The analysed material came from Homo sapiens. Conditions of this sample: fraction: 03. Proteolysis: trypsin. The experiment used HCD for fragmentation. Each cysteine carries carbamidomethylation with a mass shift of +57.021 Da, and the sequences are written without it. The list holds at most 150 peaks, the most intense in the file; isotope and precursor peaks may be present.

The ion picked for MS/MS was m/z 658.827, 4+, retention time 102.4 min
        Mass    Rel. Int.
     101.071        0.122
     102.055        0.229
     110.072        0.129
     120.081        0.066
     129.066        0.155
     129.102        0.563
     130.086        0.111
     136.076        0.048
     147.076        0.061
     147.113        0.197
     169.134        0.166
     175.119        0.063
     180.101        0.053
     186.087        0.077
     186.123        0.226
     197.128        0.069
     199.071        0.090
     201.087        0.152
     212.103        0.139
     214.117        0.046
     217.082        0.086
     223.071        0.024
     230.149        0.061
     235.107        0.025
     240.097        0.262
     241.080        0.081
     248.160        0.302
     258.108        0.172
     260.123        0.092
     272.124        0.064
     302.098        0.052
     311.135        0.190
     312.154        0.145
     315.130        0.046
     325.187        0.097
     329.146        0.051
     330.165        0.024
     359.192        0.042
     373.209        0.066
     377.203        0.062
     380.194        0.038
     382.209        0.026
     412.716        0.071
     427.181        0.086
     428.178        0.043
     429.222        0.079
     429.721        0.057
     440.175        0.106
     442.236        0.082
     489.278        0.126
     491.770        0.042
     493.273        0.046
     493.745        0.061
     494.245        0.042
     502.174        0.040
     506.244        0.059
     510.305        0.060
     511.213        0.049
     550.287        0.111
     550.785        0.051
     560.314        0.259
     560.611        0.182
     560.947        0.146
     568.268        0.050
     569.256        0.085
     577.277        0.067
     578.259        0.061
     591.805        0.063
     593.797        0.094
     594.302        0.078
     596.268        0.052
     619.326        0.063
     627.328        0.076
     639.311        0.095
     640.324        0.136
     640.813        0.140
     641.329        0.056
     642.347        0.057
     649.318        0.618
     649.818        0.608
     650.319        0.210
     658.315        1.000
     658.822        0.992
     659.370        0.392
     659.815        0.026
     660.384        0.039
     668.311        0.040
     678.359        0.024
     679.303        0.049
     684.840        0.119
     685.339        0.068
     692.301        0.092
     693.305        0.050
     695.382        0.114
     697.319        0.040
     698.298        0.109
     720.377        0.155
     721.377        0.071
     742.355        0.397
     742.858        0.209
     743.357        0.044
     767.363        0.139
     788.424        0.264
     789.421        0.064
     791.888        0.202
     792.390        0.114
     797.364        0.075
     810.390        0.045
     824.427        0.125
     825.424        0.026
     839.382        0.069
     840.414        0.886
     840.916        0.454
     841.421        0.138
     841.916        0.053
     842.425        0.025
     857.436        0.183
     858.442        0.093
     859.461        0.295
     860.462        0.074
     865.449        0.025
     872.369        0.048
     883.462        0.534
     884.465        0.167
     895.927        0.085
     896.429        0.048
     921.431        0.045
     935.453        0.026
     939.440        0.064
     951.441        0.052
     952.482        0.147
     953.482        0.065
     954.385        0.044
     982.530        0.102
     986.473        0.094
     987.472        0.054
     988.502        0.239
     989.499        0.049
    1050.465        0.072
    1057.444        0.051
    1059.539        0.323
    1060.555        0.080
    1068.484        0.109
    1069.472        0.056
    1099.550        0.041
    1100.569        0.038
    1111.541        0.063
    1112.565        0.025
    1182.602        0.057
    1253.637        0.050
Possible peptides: {"GKPNIGQEQPVDDAAEVPQREPEK as its M+1 isotope": "55%", "GKPNIGQEQ[Deamidated]PVDDAAEVPQREPEK": "35%"}
From protein: Protein OS-9 (OS9, Q13438); Residues: 379-402; Observed mass: 2631.279 Da (M+1 peak)
Fragment matches, taking the likeliest candidate:
- y1 +K, 147.113
- y3 +PE, 373.209
- y7, 883.462
- y7 2+, 442.236
- y8 +V, 982.530
- y8 2+, 491.770
- y10 +AE, 1182.602
- y10 2+, 591.805
- y11 +A, 1253.637
- y11 2+, 627.328
- y12 2+ +D, 684.840
- y13 2+ +D, 742.355
- y14 2+ +V, 791.888
- y15 2+ +P, 840.414
- y15 3+, 560.611
- b2 +GK, 186.123
- b5 +PNI, 510.305
- b7 +GQ, 695.382
- b8 +E, 824.427
- b8 2+, 412.716
- b9 +Q, 952.482
- y1-H2O, 129.102
- y1-NH3, 130.086
- y7-H2O, 865.449
- y16-NH3 2+, 895.927
- b4-NH3, 380.194
- b5-NH3, 493.273
- b7-NH3, 678.359
- b9-NH3, 935.453
- internal-DAA, 258.108
- internal-AAE, 272.124
- internal-DDA, 302.098
- internal-PVD, 312.154
- internal-GQE, 315.130
- internal-PNI, 325.187
- internal-PNIG, 382.209
- internal-PVDD, 427.181
- internal-PVDDAA, 569.256
- internal-PNIGQE, 639.311
- imm Q, 101.071
- imm E, 102.055
- y15 3+ 13C, 560.947
- y12 2+ 13C, 685.339
- y13 2+ 13C, 742.858
- y13 2+ 13C2, 743.357
- y14 2+ 13C, 792.390
- b8 13C, 825.424
- y15 2+ 13C, 840.916
- y15 2+ 13C2, 841.421
- y15 2+ 13C3, 841.916
- y7 13C, 884.465
- y16-NH3 2+ 13C, 896.429
- b9 13C, 953.482
Further peaks fit a co-eluting peptide: ESLEHTLEETK (2+, m/z 658.32): b2 217.082, y2 248.160, b3 330.165, y3 377.203, y4 506.244, b5 596.268, y5 619.326, b6 697.319, y6 720.377, y7 857.436, b8 939.440, y8 986.473, b9 1068.484